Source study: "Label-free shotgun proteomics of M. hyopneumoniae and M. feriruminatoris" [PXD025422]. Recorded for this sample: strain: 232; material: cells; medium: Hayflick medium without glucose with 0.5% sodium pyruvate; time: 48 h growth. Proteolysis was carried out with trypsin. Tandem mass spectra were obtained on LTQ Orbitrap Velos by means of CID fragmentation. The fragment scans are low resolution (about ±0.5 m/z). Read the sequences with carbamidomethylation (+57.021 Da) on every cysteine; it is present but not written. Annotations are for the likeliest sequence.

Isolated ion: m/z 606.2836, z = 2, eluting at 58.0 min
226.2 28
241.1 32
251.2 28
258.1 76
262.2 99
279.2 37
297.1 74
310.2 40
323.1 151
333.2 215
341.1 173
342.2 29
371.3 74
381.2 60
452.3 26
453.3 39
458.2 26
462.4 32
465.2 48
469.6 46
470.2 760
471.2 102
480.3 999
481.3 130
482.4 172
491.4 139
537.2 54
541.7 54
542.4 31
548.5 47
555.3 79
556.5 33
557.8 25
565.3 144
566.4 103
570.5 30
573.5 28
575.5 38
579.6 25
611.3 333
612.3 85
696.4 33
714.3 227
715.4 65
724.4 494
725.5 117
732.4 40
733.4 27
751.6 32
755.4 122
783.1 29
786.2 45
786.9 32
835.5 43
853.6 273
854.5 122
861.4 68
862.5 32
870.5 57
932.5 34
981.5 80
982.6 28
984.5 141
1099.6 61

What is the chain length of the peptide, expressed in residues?
Peptide length = 10 residues.

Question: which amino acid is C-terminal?
It is lysine (K).

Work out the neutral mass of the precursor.
Evaluating 2 × (m/z − 1.00728) gives 1210.553 Da.

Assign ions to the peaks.
262.2  y2 +DK
333.2  y3 +A
480.3  y4 +F
611.3  y5 +M
724.4  y6 +L
853.6  y7 +E
981.5  y8 +Q
491.4  y8(2+)
732.4  b6
835.5  y7-18
482.4  y8-18(2+)
341.1  b3-18
470.2  b4-18
714.3  b6-18
861.4  b7-18
932.5  b8-18
481.3  y4 M+1
612.3  y5 M+1
725.5  y6 M+1
854.5  y7 M+1
982.6  y8 M+1

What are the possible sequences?
ETQELMFADK (confident, 99%)

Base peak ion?
The ion observed at m/z 480.3 is y4. It represents the last 4 residues (FADK), charge 1+.